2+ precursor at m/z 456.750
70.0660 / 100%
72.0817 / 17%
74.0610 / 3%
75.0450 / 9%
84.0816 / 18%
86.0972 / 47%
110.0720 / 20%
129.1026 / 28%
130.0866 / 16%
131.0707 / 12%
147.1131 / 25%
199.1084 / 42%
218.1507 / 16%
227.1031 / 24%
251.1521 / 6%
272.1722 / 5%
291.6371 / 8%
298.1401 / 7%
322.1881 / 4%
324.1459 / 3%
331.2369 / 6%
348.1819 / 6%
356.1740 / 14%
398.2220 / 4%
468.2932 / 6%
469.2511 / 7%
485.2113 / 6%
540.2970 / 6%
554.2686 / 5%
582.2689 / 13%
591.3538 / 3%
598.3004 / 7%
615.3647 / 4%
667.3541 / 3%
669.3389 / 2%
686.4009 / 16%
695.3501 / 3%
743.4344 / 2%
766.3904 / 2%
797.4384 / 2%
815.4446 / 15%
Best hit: PEAFHLAK
Confidence in the match: 99%
Modified residues: none
Intensity explained: 84%
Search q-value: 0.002
Organism: Plasmodium falciparum
Matched peaks:
| m/z | ion |
|---|---|
| 70.0660 | P immonium |
| 84.0816 | K-NH3 immonium |
| 86.0972 | L/I immonium |
| 110.0720 | H immonium |
| 129.1026 | y(1)-H2O |
| 130.0866 | y(1)-NH3 |
| 147.1131 | y(1) |
| 199.1084 | a(2) |
| 218.1507 | y(2) |
| 227.1031 | b(2) |
| 251.1521 | internal-HL |
| 291.6371 | b(5)++ |
| 298.1401 | b(3) |
| 322.1881 | internal-HLA |
| 331.2369 | y(3) |
| 348.1819 | b(6)++ |
| 356.1740 | internal-AFH |
| 398.2220 | internal-FHL |
| 468.2932 | y(4) |
| 582.2689 | b(5) |
| 615.3647 | y(5) |
| 667.3541 | a(6) |
| 686.4009 | y(6) |
| 695.3501 | b(6) |
| 766.3904 | b(7) |
| 797.4384 | y(7)-H2O |
| 815.4446 | y(7) |

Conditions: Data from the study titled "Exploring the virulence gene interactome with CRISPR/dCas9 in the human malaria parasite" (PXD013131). The sample originates from Plasmodium falciparum 3D7. Protease for the digest: trypsin. Fragmentation: HCD; instrument: Q Exactive HF-X.